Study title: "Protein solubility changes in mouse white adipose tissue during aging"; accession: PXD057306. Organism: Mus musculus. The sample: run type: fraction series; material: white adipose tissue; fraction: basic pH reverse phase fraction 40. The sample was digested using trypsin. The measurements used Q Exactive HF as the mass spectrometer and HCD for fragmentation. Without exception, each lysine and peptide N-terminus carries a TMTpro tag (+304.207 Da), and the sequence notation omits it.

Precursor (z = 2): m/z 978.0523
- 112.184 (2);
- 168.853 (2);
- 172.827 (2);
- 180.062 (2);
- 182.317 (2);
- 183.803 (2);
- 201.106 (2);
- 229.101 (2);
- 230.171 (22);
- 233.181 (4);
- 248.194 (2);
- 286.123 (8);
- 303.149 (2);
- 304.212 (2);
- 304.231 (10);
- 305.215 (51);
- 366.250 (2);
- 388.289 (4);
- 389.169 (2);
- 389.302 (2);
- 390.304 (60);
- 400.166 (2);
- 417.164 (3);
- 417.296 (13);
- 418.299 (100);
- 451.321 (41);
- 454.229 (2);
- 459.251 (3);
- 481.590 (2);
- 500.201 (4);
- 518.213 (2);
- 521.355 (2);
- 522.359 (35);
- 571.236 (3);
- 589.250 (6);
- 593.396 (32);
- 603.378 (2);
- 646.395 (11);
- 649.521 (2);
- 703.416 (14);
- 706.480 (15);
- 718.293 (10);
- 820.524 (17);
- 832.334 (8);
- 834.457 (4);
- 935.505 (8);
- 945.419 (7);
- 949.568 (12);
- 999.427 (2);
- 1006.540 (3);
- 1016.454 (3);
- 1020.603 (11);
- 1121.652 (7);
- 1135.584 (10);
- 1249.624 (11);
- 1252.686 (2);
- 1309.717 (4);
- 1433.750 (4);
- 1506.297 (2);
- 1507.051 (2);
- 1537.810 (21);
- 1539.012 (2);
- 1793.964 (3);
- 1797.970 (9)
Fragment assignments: 451.321 [y1+]; 522.359 [y2+]; 593.396 [y3+]; 706.480 [y4+]; 820.524 [y5+]; 949.568 [y6+]; 1020.603 [y7+]; 1121.652 [y8+]; 1252.686 [y9+]; 1309.717 [y10+]; 1537.810 [y12+]; 418.299 [b1+]; 646.395 [b3+]; 703.416 [b4+]; 834.457 [b5+]; 935.505 [b6+]; 1006.540 [b7+]; 1135.584 [b8+]; 1249.624 [b9+]; 1433.750 [b11+]; 390.304 [a1+]; 201.106 [int(PM-CO)]; 229.101 [int(PM)]; 286.123 [int(PMG)]; 417.164 [int(PMGM)]; 518.213 [int(PMGMT)]; 589.250 [int(PMGMTA)]; 305.215 [cleaved tag]
Peptide call: LPMGMTAENLAAK
Posterior probability: 99%
Modifications: only the fixed ones | Formula: C73[13C]14H149N17[15N]4O24S2 | Calculated monoisotopic mass: 1954.0877 Da | Intensity explained: 77% | Protein match: 3-ketoacyl-CoA thiolase, mitochondrial (Acaa2, Q8BWT1) | Position in protein: 159-171 | Observed mass: 1954.090 Da